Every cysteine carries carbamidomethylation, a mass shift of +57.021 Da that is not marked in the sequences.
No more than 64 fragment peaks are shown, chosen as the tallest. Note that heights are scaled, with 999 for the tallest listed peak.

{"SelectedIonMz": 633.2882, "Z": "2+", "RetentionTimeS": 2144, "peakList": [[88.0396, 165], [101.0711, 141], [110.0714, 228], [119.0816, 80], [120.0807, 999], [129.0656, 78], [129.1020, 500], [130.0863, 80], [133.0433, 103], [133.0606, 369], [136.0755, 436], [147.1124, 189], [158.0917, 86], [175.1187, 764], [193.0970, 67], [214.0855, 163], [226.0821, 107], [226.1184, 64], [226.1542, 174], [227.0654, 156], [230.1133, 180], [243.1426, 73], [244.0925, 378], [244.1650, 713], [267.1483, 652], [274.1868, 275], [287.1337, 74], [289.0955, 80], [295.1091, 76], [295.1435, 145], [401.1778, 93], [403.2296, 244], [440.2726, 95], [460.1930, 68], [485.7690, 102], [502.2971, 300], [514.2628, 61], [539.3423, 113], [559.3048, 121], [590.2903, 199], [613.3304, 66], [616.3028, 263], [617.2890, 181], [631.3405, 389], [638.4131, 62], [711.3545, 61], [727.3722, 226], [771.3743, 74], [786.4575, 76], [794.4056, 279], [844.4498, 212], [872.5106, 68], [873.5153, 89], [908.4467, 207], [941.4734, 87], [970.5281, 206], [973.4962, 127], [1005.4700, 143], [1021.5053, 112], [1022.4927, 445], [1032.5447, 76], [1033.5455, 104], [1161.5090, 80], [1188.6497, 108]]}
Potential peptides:
* DQNNYEVEVR, strong, 90%
Modified residues: none; Formula: C52H80N16O21; Intensity explained: 36%; Bond coverage: 8 of 9; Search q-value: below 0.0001; Precursor neutral mass: 1264.562 Da
Fragment annotation: {"175.1187": "y1", "1022.4927": "y8", "136.0755": "imm(Y)", "631.3405": "y5", "244.0925": "b2", "502.2971": "y4", "794.4056": "y6", "274.1868": "y2", "403.2296": "y3", "908.4467": "y7", "88.0396": "a1", "227.0654": "b2-17", "1005.4700": "y8-17", "101.0711": "imm(Q)", "226.0821": "b2-18", "158.0917": "y1-17", "613.3304": "y5-18"}

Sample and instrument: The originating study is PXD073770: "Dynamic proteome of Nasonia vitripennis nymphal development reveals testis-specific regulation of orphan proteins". Derived from Nasonia vitripennis. Proteolytic enzyme: trypsin. The instrument used was Q Exactive HF.